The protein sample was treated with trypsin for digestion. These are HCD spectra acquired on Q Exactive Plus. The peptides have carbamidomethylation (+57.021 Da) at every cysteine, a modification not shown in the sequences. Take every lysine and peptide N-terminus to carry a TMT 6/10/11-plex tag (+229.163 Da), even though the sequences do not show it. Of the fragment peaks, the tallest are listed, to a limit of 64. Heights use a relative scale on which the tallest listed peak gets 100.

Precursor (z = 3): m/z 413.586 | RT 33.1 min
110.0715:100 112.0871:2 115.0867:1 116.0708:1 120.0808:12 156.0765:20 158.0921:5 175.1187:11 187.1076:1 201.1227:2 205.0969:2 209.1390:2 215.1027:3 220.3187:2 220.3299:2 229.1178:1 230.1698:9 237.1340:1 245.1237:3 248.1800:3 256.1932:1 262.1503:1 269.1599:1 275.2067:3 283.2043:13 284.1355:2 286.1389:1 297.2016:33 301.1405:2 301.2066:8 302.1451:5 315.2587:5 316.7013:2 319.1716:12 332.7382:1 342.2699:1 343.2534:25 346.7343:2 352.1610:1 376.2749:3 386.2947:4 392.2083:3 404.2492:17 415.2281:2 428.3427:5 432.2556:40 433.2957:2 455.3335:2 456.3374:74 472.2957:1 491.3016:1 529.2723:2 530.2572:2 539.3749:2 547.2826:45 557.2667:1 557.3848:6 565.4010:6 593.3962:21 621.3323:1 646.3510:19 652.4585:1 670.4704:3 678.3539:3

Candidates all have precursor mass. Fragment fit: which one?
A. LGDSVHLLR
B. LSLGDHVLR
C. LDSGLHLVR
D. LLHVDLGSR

D, LLHVDLGSR.

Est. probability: 99%
Fragment ions: 110.0715 (imm H), 112.0871 (imm R-NH3), 158.0921 (y1-NH3+), 175.1187 (y1+), 187.1076 (int(VD-CO)), 201.1227 (int(DL-CO)), 209.1390 (int(HV-CO)), 215.1027 (int(VD)), 229.1178 (int(DL)), 230.1698 (tag ion), 237.1340 (int(HV)), 245.1237 (y2-NH3+), 262.1503 (y2+), 286.1389 (int(DLG)), 297.2016 (b3++), 302.1451 (y3-NH3+), 315.2587 (a1+), 319.1716 (y3+), 343.2534 (b1+), 346.7343 (b4++), 352.1610 (int(HVD)), 392.2083 (y7++), 404.2492 (b5++), 415.2281 (y4-NH3+), 428.3427 (a2+), 432.2556 (y4+), 456.3374 (b2+), 529.2723 (y5-H2O+), 530.2572 (y5-NH3+), 547.2826 (y5+), 565.4010 (a3+), 593.3962 (b3+), 646.3510 (y6+)